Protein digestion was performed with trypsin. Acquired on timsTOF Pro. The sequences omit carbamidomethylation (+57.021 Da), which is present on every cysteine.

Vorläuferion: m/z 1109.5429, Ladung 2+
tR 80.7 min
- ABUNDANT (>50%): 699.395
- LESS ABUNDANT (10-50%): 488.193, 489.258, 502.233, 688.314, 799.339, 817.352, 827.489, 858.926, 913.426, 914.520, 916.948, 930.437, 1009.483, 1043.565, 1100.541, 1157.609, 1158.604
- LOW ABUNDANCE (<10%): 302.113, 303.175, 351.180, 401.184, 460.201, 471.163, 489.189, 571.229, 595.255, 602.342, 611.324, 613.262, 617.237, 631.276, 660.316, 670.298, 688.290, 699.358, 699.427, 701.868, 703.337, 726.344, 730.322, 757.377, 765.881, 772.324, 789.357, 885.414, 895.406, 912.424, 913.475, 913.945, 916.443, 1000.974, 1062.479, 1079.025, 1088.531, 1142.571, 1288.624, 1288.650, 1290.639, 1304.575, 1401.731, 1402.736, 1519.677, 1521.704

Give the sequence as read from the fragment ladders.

The 2+ precursor at m/z 1109.5429 corresponds to a neutral mass of 2217.071 Da.

The y-ion series, read from the C-terminus, with a start of 19.018 (water plus a proton):
y2 303.175: +284.157 = a gap, perhaps Q + R
y3 489.258: +186.083 = W
y4 602.342: +113.084 = L/I
y5 699.395: +97.053 = P
y6 827.489: +128.094 = K
y7 914.520: +87.031 = S
y8 1043.565: +129.045 = E
y9 1157.609: +114.044 = N
y10 1288.650: +131.041 = M
y11 1401.731: +113.081 = L/I
How far from the last y ion to MH+? 816.35 = a gap that this step does not resolve

Reading from the N-terminal end, the b series starts at a proton (1.007):
b ion 502.233: +501.226 = a gap that this step does not resolve
b ion 688.314: +186.081 = W
b ion 817.352: +129.038 = E
b ion 930.437: +113.085 = L/I
b ion 1304.575: +374.138 = a gap that this step does not resolve

The steps fix [501.226 Da]WELMNESKPLW[284.157 Da], where a mass stands for residues that they leave open. I and L are not distinguished.

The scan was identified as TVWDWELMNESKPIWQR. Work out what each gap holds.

Gap 501.226 -> TVWD (501.222)
Gap 284.157 -> QR (284.160)
The peptide's calculated mass is 2217.068 Da.

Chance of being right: 0.99
Matched peaks: y5 699.395, b6 817.352, y7 914.520, y3 489.258, y15(2+) 1009.483, b7 930.437, y9+i 1158.604, y9 1157.609, y6 827.489, int. WDW 488.193, b5 688.314, y13(2+) 858.926, b4 502.233, b6-18 799.339, precursor-18(2+) 1100.541, y8 1043.565, y14(2+)+i 916.948, y10 1288.650, int. WDWE 617.237, y14(2+) 916.443, y2 303.175, y11+i 1402.736, b5-18 670.298, int. WD 302.113, a5 660.316, a6 789.357, b7-18 912.424, y11 1401.731, b10 1304.575, int. VWD 401.184, y4 602.342, y15-17(2+) 1000.974, b12 1519.677, y12-17(2+) 757.377